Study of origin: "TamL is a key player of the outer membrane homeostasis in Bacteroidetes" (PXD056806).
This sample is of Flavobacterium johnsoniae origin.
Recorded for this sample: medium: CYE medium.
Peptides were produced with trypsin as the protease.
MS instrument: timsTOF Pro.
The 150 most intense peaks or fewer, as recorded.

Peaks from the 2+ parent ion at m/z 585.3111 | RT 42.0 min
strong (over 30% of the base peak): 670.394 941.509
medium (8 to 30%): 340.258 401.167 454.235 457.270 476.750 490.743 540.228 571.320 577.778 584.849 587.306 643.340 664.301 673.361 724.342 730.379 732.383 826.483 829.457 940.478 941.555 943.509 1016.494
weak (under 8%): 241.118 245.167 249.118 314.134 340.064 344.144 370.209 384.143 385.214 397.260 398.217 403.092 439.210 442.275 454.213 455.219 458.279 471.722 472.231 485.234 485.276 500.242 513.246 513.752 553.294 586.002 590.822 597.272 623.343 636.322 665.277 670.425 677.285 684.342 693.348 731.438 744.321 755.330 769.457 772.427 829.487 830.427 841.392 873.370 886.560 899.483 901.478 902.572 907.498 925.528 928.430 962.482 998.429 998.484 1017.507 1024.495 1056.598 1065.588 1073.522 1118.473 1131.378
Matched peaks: y4 at 457.27; y5 at 571.32; y6 at 670.39; y7 at 769.46; y8 at 826.48; y9 at 941.51; b3 at 344.14; b4 at 401.17; b5 at 500.24; int(GVVN) at 370.21
Call: DLDGVVNPNVK
Match confidence: confident
PTMs: none
Calculated mass: 1168.6088 Da
Precursor mass error: -1.0 ppm
Explained intensity: 33%
Cleavages seen: 6 of 10
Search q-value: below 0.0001
Protein: Outer membrane receptor proteins, mostly Fe transport (SAMN05444388_10399, A0A1M5KK44)
Protein positions: 582-592
Species: Flavobacterium johnsoniae
Measured neutral mass: 1168.608 Da